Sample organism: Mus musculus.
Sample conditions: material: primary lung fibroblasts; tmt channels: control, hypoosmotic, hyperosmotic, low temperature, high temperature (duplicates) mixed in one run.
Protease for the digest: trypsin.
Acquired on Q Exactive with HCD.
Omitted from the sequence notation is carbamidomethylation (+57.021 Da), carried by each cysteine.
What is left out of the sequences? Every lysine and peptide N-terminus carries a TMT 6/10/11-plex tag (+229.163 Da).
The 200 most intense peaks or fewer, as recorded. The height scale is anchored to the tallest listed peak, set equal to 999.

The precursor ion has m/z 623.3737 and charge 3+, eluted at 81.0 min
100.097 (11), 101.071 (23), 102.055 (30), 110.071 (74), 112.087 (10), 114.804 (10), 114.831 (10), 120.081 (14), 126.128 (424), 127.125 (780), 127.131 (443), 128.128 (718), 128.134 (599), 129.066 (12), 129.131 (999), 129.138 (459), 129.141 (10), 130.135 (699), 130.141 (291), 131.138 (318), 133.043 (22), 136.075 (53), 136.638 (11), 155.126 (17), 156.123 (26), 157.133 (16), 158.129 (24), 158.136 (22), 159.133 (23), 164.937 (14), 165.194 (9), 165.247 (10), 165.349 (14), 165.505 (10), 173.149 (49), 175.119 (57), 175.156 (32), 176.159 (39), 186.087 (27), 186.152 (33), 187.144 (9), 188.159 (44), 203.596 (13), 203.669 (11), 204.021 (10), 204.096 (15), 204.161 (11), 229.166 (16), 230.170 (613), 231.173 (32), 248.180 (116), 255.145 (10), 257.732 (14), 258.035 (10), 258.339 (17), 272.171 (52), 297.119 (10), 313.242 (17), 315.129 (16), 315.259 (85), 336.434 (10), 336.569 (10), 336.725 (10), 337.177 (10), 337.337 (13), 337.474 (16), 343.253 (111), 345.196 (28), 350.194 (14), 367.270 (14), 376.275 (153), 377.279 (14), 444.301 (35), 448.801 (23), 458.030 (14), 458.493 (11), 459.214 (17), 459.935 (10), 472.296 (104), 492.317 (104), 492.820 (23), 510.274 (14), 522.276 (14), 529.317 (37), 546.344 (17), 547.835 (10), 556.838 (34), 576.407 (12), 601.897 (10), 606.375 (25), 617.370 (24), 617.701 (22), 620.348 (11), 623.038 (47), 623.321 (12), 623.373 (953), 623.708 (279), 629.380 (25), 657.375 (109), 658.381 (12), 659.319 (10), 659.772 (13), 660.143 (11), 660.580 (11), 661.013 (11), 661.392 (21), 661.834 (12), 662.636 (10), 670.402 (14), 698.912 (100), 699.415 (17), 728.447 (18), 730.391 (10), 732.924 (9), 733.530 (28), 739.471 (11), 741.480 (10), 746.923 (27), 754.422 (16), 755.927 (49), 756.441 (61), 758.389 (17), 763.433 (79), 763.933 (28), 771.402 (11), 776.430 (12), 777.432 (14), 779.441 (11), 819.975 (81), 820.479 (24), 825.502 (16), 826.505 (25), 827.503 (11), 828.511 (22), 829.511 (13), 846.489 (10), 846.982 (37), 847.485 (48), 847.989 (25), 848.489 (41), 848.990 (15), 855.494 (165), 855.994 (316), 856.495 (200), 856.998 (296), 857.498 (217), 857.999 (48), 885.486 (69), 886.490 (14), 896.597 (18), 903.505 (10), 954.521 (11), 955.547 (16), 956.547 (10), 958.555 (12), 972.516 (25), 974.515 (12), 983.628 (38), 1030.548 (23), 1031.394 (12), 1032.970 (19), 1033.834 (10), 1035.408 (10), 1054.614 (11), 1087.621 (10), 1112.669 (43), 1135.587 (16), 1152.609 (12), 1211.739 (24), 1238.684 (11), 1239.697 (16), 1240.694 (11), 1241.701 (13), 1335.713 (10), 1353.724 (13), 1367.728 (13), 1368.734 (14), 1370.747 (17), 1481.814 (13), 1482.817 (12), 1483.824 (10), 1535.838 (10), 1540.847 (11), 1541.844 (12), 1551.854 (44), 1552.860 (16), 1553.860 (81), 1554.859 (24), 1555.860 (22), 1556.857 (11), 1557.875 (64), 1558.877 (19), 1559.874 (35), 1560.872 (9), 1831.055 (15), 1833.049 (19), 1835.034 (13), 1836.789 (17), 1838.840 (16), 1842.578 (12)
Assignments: 376.275 = y1 +K | 733.530 = y2 +K | 367.270 = y2^2 | 896.597 = y3 +Y | 448.801 = y3^2 | 983.628 = y4 +S | 492.317 = y4^2 | 1112.669 = y5 +E | 556.838 = y5^2 | 1211.739 = y6 +V | 606.375 = y6^2 | 670.402 = y7^2 +Q | 698.912 = y8^2 +G | 763.433 = y9^2 +E | 343.253 = b1 +L | 472.296 = b2 +E | 529.317 = b3 +G | 657.375 = b4 +Q | 756.441 = b5 +V | 885.486 = b6 +E | 972.516 = b7 +S | 1135.587 = b8 +Y | 746.923 = b9^2 +K | 547.835 = y5-18^2 | 661.392 = y7-18^2 | 754.422 = y9-18^2 | 315.259 = a1 | 444.301 = a2 | 629.380 = a4 | 728.447 = a5 | 617.370 = p-18^3 | 623.373 = p^3 | 297.119 = internal EGQ-18 | 315.129 = internal EGQ | 101.071 = imm. Q | 102.055 = imm. E | 136.075 = imm. Y | 230.170 = tag ion | 126.128 = reporter ion | 127.125 = reporter ion | 127.131 = reporter ion | 128.128 = reporter ion | 128.134 = reporter ion | 129.131 = reporter ion | 129.138 = reporter ion | 129.141 = reporter ion | 130.135 = reporter ion | 130.141 = reporter ion | 131.138 = reporter ion | 231.173 = tag ion isotope | 377.279 = y1 isotope | 492.820 = y4^2 isotope | 617.701 = p-18^3 isotope | 623.708 = p^3 isotope | 658.381 = b4 isotope | 699.415 = y8^2 isotope | 763.933 = y9^2 isotope | 886.490 = b6 isotope
Interpretation: LEGQVESYKK
Estimated confidence: 99%
PTMs: only the fixed ones
Molecular formula: C76[13C]12H145N16[15N]3O24
Theoretical neutral mass: 1867.1023 Da
Precursor error: -1.6 ppm
Intensity explained: 71%
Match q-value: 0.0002